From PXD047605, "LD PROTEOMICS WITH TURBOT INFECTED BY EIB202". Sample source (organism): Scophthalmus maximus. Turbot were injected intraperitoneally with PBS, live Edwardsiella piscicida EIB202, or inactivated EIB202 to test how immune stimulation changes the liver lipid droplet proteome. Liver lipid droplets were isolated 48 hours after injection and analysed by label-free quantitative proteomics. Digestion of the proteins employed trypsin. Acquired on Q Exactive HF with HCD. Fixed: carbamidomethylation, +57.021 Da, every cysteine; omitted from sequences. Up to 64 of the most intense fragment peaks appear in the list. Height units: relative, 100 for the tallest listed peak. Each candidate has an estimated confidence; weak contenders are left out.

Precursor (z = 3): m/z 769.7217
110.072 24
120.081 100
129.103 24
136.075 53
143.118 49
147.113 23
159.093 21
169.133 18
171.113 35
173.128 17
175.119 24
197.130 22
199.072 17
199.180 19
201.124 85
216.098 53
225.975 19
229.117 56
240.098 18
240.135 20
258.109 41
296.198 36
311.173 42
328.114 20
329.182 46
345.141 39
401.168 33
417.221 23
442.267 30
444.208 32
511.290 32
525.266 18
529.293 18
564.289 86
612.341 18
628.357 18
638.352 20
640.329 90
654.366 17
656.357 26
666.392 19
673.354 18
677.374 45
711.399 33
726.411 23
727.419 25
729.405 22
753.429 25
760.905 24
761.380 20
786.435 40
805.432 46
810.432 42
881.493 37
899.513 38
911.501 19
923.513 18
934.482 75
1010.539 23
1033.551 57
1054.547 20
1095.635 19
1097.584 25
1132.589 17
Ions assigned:
120.081	F immonium
175.119	y1
201.124	a2
229.117	b2
401.168	b4
417.221	y3
564.289	y4
677.374	y5
805.432	y6
934.482	y7
1033.551	y8
Top hit: DLGDISTLADSSVVEQLFQNR, 99%
Molecular formula: C98H159N27O37
Error: +1.8 ppm
Matched intensity: 30%
Cleavages seen: 9 of 20
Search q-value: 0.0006
Observed mass: 2306.143 Da